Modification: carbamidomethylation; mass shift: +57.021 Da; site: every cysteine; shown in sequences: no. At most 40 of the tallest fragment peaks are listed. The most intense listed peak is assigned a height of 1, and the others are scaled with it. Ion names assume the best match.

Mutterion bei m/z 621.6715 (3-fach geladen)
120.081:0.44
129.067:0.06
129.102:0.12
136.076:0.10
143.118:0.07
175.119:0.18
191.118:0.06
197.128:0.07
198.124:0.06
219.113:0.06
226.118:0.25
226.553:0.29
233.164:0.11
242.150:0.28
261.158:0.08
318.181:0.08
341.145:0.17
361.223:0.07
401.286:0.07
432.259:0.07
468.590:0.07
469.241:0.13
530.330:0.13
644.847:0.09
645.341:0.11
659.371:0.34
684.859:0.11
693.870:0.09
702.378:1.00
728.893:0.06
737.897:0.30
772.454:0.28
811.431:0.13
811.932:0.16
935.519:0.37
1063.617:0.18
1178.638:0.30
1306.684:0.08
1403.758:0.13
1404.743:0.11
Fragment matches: y11^2+ = 702.378, Imm-F = 120.081, y7 = 935.519, y5 = 659.371, y9 = 1178.638, y12^2+ = 737.897, y6 = 772.454, b3 = 242.150, int. PQ = 226.118, y1 = 175.119, y8 = 1063.617, int. PQD = 341.145, y13^2+ isotope = 811.932, y4 = 530.330, y13^2+ = 811.431, int. PQDK = 469.241, y11 = 1403.758, int. LF-CO = 233.164, y10-NH3^2+ = 645.341, Imm-Y = 136.076, y10-H2O^2+ = 644.847, y11-NH3^2+ = 693.870, int. LF = 261.158, int. GLF = 318.181, y3 = 401.286, int. FA-CO = 191.118, int. FA = 219.113, int. PQ-CO = 198.124, b2 = 129.067, y12-H2O^2+ = 728.893
Interpretation: AGLFAPQDKYIEELLR
Confidence: 99%
Alternatives: none
Chemical formula: C86H135N21O25
Calculated monoisotopic mass: 1861.9938 Da
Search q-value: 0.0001
Source protein: HD-GYP domain-containing protein (Ferpe_0945, H9UC12)
Residues: 66-81
Order not shown by the fragments: A1-G2, P6-Q7

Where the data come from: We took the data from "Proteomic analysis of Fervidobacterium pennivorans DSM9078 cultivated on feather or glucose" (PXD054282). The specimen is from Fervidobacterium pennivorans DSM 9078. Recorded for this sample: strain: DSM 9078; genome: CP003260. Digestion: trypsin. Source instrument: Orbitrap Exploris 480.